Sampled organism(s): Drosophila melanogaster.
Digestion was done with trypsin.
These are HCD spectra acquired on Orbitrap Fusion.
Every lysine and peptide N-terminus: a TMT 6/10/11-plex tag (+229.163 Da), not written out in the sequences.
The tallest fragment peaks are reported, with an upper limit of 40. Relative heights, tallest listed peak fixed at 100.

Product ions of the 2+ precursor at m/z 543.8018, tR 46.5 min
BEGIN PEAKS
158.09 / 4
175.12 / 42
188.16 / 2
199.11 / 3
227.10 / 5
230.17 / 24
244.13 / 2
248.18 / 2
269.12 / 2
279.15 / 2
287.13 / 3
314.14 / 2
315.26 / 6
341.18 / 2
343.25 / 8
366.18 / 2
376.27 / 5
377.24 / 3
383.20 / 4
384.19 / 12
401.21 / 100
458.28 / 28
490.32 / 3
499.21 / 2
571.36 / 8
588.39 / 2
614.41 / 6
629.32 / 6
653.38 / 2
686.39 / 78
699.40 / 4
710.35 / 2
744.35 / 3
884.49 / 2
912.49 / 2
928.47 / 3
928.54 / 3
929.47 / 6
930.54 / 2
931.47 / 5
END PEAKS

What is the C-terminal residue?
R = arginine.

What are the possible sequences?
IDIDPER (confidence 98%)

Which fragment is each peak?
y1-NH3 (158.09) | y1 (175.12) | int PE-CO (199.11) | int PE (227.10) | intact tag (230.17) | y2-NH3 (287.13) | a1 (315.26) | b1 (343.25) | y3-H2O (383.20) | y3-NH3 (384.19) | y3 (401.21) | b2 (458.28) | y4-NH3 (499.21) | b3 (571.36) | y5 (629.32) | b4 (686.39) | y6 (744.35) | a6 (884.49) | b6 (912.49)